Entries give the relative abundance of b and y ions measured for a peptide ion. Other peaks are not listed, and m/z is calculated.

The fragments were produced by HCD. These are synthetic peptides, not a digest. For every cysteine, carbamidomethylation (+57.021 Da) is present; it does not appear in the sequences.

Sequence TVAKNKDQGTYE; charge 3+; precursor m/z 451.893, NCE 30
148.060  100.0 "y1"
201.123  55.0 "b2"
272.160  8.0 "b3"
311.124  13.0 "y2"
443.243  2.0 "b8 2+"
471.754  4.0 "b9 2+"
514.298  5.0 "b5"
522.278  13.0 "b10 2+"
577.278  10.0 "y10 2+"
603.809  4.0 "b11 2+"
757.420  2.0 "b7"
954.416  4.0 "y8"

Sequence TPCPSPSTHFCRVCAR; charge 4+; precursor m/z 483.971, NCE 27
175.119  6.0 "y1"
199.108  15.0 "b2"
359.138  7.0 "b3"
369.176  11.0 "y8 3+"
402.859  8.0 "y9 3+"
406.187  5.0 "y3"
411.197  7.0 "y6 2+"
431.869  2.0 "y10 3+"
464.220  46.0 "y11 3+"
484.731  82.0 "y7 2+"
493.231  18.0 "y12 3+"
525.582  100.0 "y13 3+"
543.223  7.0 "b5"
553.261  21.0 "y8 2+"
578.926  60.0 "y14 3+"
603.785  12.0 "y9 2+"
611.276  3.0 "y15 3+"
647.301  14.0 "y10 2+"
695.827  76.0 "y11 2+"
739.343  28.0 "y12 2+"
787.869  26.0 "y13 2+"
867.885  2.0 "y14 2+"

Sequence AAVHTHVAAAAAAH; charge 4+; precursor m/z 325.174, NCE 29
143.081  12.0 "b2"
149.579  2.0 "y3 2+"
156.077  100.0 "y1"
185.098  4.0 "y4 2+"
227.114  31.0 "y2"
242.150  2.0 "b3"
298.151  34.0 "y3"
309.161  29.0 "b6 2+"
358.696  47.0 "b7 2+"
369.188  20.0 "y4"
379.209  3.0 "b4"
394.214  57.0 "b8 2+"
429.733  24.0 "b9 2+"
440.225  5.0 "y5"
465.251  3.0 "b10 2+"
480.257  8.0 "b5"
511.262  5.0 "y6"
582.299  3.0 "y7"
617.315  46.0 "b6"
716.384  5.0 "b7"
787.421  4.0 "b8"
858.458  2.0 "b9"

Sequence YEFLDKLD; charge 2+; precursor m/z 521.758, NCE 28
134.045  6.0 "y1"
247.129  3.0 "y2"
293.113  82.0 "b2"
302.171  1.0 "y5 2+"
375.224  13.0 "y3"
375.705  4.0 "y6 2+"
440.182  11.0 "b3"
490.251  29.0 "y4"
553.266  2.0 "b4"
603.335  28.0 "y5"
668.293  2.0 "b5"
750.403  100.0 "y6"
796.388  3.0 "b6"
879.446  20.0 "y7"
909.472  4.0 "b7"

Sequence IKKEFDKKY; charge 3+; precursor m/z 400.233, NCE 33
182.081  54.0 "y1"
219.639  6.0 "y3 2+"
242.186  12.0 "b2"
250.166  2.0 "b4 2+"
277.153  3.0 "y4 2+"
310.176  100.0 "y2"
350.687  5.0 "y5 2+"
381.213  3.0 "b6 2+"
415.208  3.0 "y6 2+"
438.271  62.0 "y3"
445.261  4.0 "b7 2+"
479.256  48.0 "y7 2+"
499.324  6.0 "b4"
509.308  3.0 "b8 2+"
543.303  81.0 "y8 2+"
553.298  23.0 "y4"
700.366  27.0 "y5"
761.419  6.0 "b6"
829.409  40.0 "y6"
889.514  3.0 "b7"
957.504  28.0 "y7"

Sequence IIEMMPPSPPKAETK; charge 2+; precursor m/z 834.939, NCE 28
147.113  3.1 "y1"
227.175  9.2 "b2"
248.160  3.1 "y2"
356.218  24.6 "b3"
477.766  1.5 "y9 2+"
487.258  21.5 "b4"
526.293  30.8 "y10 2+"
591.813  3.1 "y11 2+"
618.299  7.7 "b5"
711.362  1.5 "b13 2+"
721.855  6.2 "y13 2+"
770.441  10.8 "y7"
857.473  3.1 "y8"
954.525  9.2 "y9"
1051.578  100.0 "y10"
1182.619  9.2 "y11"
1313.659  3.1 "y12"
1442.702  4.6 "y13"

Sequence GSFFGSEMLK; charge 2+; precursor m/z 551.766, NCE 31
145.061  4.0 "b2"
147.113  10.0 "y1"
260.197  9.0 "y2"
292.129  7.0 "b3"
391.237  8.0 "y3"
406.205  3.0 "y7 2+"
479.739  3.0 "y8 2+"
520.280  4.0 "y4"
607.312  10.0 "y5"
664.333  100.0 "y6"
811.402  75.0 "y7"
958.470  11.0 "y8"

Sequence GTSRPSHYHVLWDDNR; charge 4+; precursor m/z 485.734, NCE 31
159.076  5.0 "b2"
175.119  7.0 "y1"
289.162  55.0 "y2"
341.830  3.0 "b9 3+"
362.180  4.0 "b7 2+"
402.210  3.0 "b4"
404.189  26.0 "y3"
443.712  6.0 "b8 2+"
512.241  100.0 "b9 2+"
512.916  1.0 "b13 3+"
519.216  54.0 "y4"
527.757  3.0 "y8 2+"
561.776  52.0 "b10 2+"
586.294  3.0 "b6"
589.273  1.0 "b15 3+"
594.620  9.0 "y14 3+"
618.318  18.0 "b11 2+"
628.303  1.0 "y15 3+"
705.295  68.0 "y5"
723.353  8.0 "b7"
769.860  1.0 "y12 2+"
818.379  15.0 "y6"
886.417  32.0 "b8"
917.448  5.0 "y7"
1023.476  2.0 "b9"

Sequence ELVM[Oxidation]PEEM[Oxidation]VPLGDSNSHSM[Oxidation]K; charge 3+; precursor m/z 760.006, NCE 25
147.113  2.0 "y1"
243.134  15.0 "b2"
342.202  9.0 "b3"
381.180  2.0 "y3"
403.677  1.0 "y7 2+"
489.238  9.0 "b4"
489.701  1.0 "y9 2+"
518.239  2.0 "y4"
546.243  1.0 "y10 2+"
594.769  23.0 "y11 2+"
605.271  1.0 "y5"
644.304  3.0 "y12 2+"
717.821  2.0 "y13 2+"
782.343  3.0 "y14 2+"
806.346  3.0 "y7"
844.376  2.0 "b7"
846.864  2.0 "y15 2+"
895.390  100.0 "y16 2+"
921.373  2.0 "y8"
968.908  17.0 "y17 2+"
978.395  8.0 "y9"
991.411  5.0 "b8"
1018.442  6.0 "y18 2+"
1090.479  6.0 "b9"
1091.479  5.0 "y10"
1188.531  25.0 "y11"
1287.600  2.0 "y12"

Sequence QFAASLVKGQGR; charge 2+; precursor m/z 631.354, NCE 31
175.119  9.0 "y1"
232.140  6.0 "y2"
276.134  33.0 "b2"
322.696  3.0 "y6 2+"
347.171  34.0 "b3"
360.199  6.0 "y3"
379.238  4.0 "y7 2+"
417.220  65.0 "y4"
418.208  14.0 "b4"
422.754  18.0 "y8 2+"
423.248  4.0 "b8 2+"
458.272  14.0 "y9 2+"
493.791  35.0 "y10 2+"
505.241  4.0 "b5"
545.315  79.0 "y5"
567.325  30.0 "y11 2+"
618.325  4.0 "b6"
644.384  70.0 "y6"
717.393  3.0 "b7"
757.468  39.0 "y7"
844.500  83.0 "y8"
845.488  22.0 "b8"
915.537  65.0 "y9"
986.574  100.0 "y10"
1030.568  2.0 "b10"
1087.589  2.0 "b11"
1133.643  8.0 "y11"

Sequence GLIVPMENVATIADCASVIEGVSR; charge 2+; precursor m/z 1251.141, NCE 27
171.113  5.3 "b2"
175.119  4.3 "y1"
262.151  11.7 "y2"
284.197  100.0 "b3"
383.265  24.5 "b4"
418.241  18.1 "y4"
480.318  2.1 "b5"
547.283  16.0 "y5"
611.359  3.2 "b6"
660.367  23.4 "y6"
739.369  2.1 "y14 2+"
740.401  7.4 "b7"
759.436  5.3 "y7"
846.468  10.6 "y8"
854.444  7.4 "b8"
917.505  7.4 "y9"
953.512  17.0 "b9"
1024.550  9.6 "b10"
1060.012  90.4 "y20 2+"
1077.536  16.0 "y10"
1109.546  22.3 "y21 2+"
1125.597  3.2 "b11"
1192.563  23.4 "y11"
1238.681  5.3 "b12"
1263.600  68.1 "y12"
1309.718  2.1 "b13"
1376.684  19.2 "y13"
1477.732  26.6 "y14"
1548.769  38.3 "y15"
1647.837  7.4 "y16"
1761.880  8.5 "y17"
1841.914  2.1 "b18"
1890.923  4.3 "y18"

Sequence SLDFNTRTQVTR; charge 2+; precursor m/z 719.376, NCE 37
175.119  46.0 "y1"
201.123  30.0 "b2"
276.167  10.0 "y2"
316.150  36.0 "b3"
375.235  6.0 "y3"
431.249  4.0 "y7 2+"
503.294  6.0 "y4"
561.804  100.0 "y9 2+"
604.341  20.0 "y5"
619.318  8.0 "y10 2+"
675.860  2.0 "y11 2+"
834.410  4.0 "b7"
1063.517  8.0 "b9"
1162.585  4.0 "b10"
1263.633  4.0 "b11"

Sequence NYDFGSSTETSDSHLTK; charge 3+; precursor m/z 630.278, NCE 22
248.160  2.0 "y2"
278.114  22.0 "b2"
393.140  7.0 "b3"
444.725  2.0 "y8 2+"
509.246  2.0 "y9 2+"
540.209  2.0 "b4"
559.770  2.0 "y10 2+"
585.336  1.0 "y5"
603.286  4.0 "y11 2+"
646.802  5.0 "y12 2+"
675.313  31.0 "y13 2+"
700.362  1.0 "y6"
748.847  36.0 "y14 2+"
787.394  3.0 "y7"
806.360  100.0 "y15 2+"
887.892  7.0 "y16 2+"
1017.485  4.0 "y9"
1205.564  1.0 "y11"
1349.618  1.0 "y13"

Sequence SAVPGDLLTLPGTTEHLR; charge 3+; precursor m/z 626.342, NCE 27
159.076  24.0 "b2"
258.145  18.0 "b3"
355.198  5.0 "b4"
425.262  3.0 "y3"
455.741  51.0 "y8 2+"
512.283  5.0 "y9 2+"
554.305  3.0 "y4"
562.807  4.0 "y10 2+"
619.349  4.0 "y11 2+"
655.352  3.0 "y5"
675.891  3.0 "y12 2+"
733.404  3.0 "y13 2+"
756.400  3.0 "y6"
761.915  4.0 "y14 2+"
810.441  100.0 "y15 2+"
813.421  9.0 "y7"
859.975  4.0 "y16 2+"
910.474  83.0 "y8"
1023.558  11.0 "y9"
1124.606  18.0 "y10"
1237.690  5.0 "y11"